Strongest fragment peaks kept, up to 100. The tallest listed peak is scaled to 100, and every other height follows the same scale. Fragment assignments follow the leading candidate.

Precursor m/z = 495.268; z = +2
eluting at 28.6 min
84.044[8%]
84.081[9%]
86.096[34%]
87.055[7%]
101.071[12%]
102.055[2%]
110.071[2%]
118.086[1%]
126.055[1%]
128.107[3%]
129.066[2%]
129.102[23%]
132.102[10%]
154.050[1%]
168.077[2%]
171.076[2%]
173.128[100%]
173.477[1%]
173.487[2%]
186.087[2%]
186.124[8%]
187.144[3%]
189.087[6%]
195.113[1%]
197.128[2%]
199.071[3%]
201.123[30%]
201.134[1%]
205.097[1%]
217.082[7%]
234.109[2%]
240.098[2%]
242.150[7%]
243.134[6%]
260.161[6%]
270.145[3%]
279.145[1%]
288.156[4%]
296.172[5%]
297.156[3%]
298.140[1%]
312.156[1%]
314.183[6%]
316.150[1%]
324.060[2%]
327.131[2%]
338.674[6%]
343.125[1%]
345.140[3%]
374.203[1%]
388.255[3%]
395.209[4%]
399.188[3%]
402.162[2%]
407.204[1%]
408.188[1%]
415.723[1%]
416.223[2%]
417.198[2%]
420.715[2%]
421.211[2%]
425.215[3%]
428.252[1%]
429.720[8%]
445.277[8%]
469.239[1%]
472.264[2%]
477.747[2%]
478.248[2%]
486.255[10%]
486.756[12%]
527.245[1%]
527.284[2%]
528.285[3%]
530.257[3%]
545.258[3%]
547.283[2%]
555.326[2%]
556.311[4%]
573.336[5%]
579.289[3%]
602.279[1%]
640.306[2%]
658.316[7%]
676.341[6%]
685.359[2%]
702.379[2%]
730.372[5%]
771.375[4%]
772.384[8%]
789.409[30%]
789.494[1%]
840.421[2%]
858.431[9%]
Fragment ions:
| m/z | ion |
|---|---|
| 173.128 | a2 |
| 86.096 | immonium L/I |
| 789.409 | y7 |
| 201.123 | b2 |
| 101.071 | immonium Q |
| 486.756 | p-NH3^2+ |
| 132.102 | y1 |
| 84.081 | immonium K-NH3 |
| 858.431 | b8 |
| 429.720 | b8^2+ |
| 445.277 | y4 |
| 84.044 | immonium E-H2O |
| 772.384 | y7-NH3 |
| 186.124 | internal-GK |
| 217.082 | internal-SE |
| 242.150 | y2-H2O |
| 189.087 | internal-SE-CO |
| 260.161 | y2 |
| 314.183 | internal-QGK |
| 243.134 | y2-NH3 |
| 730.372 | b7 |
| 573.336 | y5 |
| 556.311 | y5-NH3 |
| 288.156 | b3 |
| 395.209 | y7^2+ |
| 545.258 | b5 |
| 388.255 | y3 |
| 399.188 | b4-H2O |
| 345.140 | internal-SEQ |
| 270.145 | b3-H2O |
| 199.071 | internal-SE-H2O |
| 402.162 | internal-SEQG |
| 702.379 | y6 |
| 102.055 | immonium E |
| 840.421 | b8-H2O |
| 327.131 | internal-SEQ-H2O |
| 685.359 | y6-NH3 |
| 420.715 | b8-H2O^2+ |
| 421.211 | b8-NH3^2+ |
| 186.087 | internal-QG |
| 417.198 | b4 |
| 428.252 | y4-NH3 |
| 527.245 | b5-H2O |
| 602.279 | b6 |
Best hit: SLSEQGKQL
Est. probability: 0.99
Backbone bonds with an ion: 7 of 8
Protein match: Beta-citrylglutamate synthase B (RIMKLB, Q9ULI2)
Species: Homo sapiens
Precursor neutral mass: 988.521 Da
Residues whose order the peaks leave open: S1-L2

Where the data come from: Species: Homo sapiens. Experimental condition: run type: fraction series; strain: SK-N-MC expressing HLA-A*02:01; material: cells; health: Ewing sarcoma; treatment: interferon gamma; dose: 100 IU/mL; time: 24 h; extract: HLA class I peptides (bb7.2 immunoprecipitation); fraction: 1. Protease: none. The instrument in this experiment was Orbitrap Fusion; ions were fragmented by HCD.